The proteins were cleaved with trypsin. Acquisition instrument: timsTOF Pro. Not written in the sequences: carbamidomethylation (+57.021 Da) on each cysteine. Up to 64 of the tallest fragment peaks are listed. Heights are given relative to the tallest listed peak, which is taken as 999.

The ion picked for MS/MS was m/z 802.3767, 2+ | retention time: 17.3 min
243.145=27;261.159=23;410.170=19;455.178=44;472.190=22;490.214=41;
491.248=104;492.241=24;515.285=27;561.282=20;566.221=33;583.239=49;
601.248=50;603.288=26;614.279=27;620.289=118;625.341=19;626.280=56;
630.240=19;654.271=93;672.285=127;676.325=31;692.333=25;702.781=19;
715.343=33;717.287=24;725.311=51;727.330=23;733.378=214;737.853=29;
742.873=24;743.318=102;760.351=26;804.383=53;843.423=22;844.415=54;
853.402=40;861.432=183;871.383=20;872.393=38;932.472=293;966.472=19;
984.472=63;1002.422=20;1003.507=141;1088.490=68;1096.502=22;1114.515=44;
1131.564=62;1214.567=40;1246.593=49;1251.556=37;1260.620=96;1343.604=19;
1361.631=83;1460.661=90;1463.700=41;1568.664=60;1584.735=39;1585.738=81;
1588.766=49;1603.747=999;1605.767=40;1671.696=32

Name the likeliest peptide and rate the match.
ELDDQAAQLETENK
Confidence: 99%

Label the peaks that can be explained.
y2-H2O = 243.145; y2 = 261.159; b4-H2O = 455.178; y4 = 491.248; b5-H2O = 583.239; b5 = 601.248; y5 = 620.289; b6-H2O = 654.271; b6 = 672.285; b7-H2O = 725.311; y6 = 733.378; y13++ = 737.853; b7 = 743.318; y7-H2O = 843.423; y7-NH3 = 844.415; y7 = 861.432; b8 = 871.383; y8 = 932.472; b9-H2O = 966.472; b9 = 984.472; y9 = 1003.507; y10 = 1131.564; b11 = 1214.567; y11 = 1246.593; b12 = 1343.604; y12 = 1361.631; precursor = 1603.747

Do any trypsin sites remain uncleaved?
The peptide contains none.

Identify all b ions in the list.
b5, b6, b7, b8, b9, b11 and b12.

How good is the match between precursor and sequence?
The calculated value is m/z 802.3759, and the resulting error is +1.0 ppm.

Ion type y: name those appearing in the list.
y2, y4, y5, y6, y7, y8, y9, y10, y11, y12 and y13.